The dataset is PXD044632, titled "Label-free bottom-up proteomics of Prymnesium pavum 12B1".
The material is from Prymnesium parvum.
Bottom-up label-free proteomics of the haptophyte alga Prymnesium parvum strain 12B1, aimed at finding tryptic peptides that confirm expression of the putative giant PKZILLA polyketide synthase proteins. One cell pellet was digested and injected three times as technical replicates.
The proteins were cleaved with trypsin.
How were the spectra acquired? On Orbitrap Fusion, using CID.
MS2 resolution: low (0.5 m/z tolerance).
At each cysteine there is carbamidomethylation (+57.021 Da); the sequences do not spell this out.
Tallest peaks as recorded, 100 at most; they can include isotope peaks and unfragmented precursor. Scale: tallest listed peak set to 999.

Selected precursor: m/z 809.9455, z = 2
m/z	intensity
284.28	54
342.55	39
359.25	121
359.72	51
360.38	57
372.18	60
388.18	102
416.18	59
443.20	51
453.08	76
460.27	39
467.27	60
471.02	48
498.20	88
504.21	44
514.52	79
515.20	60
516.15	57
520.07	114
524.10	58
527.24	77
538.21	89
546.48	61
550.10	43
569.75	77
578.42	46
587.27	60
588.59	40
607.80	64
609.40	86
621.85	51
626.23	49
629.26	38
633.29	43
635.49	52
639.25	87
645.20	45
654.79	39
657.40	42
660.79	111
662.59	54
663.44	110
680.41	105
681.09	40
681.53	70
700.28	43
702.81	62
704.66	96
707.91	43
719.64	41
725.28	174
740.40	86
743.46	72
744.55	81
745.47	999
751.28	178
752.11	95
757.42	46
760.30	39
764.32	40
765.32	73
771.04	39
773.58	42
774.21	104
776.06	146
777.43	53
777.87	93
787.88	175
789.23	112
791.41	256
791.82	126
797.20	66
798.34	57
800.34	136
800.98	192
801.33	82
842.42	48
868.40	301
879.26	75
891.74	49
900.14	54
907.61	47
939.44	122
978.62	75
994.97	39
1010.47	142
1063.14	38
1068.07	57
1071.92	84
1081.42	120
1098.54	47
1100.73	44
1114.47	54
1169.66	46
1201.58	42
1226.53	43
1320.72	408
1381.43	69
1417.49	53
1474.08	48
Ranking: {"VAKPAAAAAPSPLDSPR": "99%"}
Mods: none; Formula: C71H119N21O22; Intensity explained: 28%; Cleavages seen: 9 of 16; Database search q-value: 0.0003; Organism: Prymnesium parvum; Observed mass: 1617.876 Da
Ion assignments:
359.25 → y3 +SPR
587.27 → y5 +LD
868.40 → y8 +PSP
939.44 → y9 +A
1010.47 → y10 +A
1081.42 → y11 +A
1320.72 → y14 +PAA
660.79 → y14^2
725.28 → y15^2 +K
467.27 → b5
538.21 → b6 +A
609.40 → b7 +A
680.41 → b8 +A
751.28 → b9 +A
663.44 → b8-NH3
800.98 → prec-H2O^2
752.11 → b9 13C